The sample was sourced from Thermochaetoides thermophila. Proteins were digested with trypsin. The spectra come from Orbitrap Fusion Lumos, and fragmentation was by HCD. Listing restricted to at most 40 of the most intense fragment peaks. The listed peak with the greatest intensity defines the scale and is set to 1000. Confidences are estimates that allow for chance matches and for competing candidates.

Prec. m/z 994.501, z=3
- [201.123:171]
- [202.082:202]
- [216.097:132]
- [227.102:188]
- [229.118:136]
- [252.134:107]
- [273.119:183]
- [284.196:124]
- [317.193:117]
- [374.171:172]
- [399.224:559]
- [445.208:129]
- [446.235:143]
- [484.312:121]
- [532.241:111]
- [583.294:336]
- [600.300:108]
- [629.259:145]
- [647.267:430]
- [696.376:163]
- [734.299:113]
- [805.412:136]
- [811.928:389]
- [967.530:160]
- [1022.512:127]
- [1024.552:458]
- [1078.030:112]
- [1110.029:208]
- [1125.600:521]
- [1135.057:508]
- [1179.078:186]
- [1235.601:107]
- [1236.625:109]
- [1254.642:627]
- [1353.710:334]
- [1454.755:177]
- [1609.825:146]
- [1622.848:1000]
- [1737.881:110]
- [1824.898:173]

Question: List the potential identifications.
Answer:
1) AVLDINSPEFASDPATVETGGTLLHEAAR 99%

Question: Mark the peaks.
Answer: 201.123 is internal TV | 202.082 is internal NS | 216.097 is internal TGG | 227.102 is internal PE | 229.118 is internal LD | 284.196 is b3 | 317.193 is y3 | 374.171 is internal PEF | 399.224 is b4 | 445.208 is internal PEFA | 446.235 is y4 | 532.241 is internal PEFAS | 583.294 is y5 | 647.267 is internal PEFASD | 696.376 is y6 | 811.928 is y16++ | 967.530 is y9 | 1024.552 is y10 | 1125.600 is y11 | 1135.057 is y22++ | 1235.601 is y24++ | 1236.625 is y12-H2O | 1254.642 is y12 | 1353.710 is y13 | 1454.755 is y14 | 1622.848 is y16 | 1737.881 is y17 | 1824.898 is y18

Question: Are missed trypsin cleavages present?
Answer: No site was missed.

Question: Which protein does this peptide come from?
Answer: Putative oxysterol-binding protein (CTHT_0014900, G0S1U9, Chaetomium thermophilum), residues 278 to 306.

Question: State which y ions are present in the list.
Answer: y3, y4, y5, y6, y9, y10, y11, y12, y13, y14, y16, y17, y18, y22 and y24.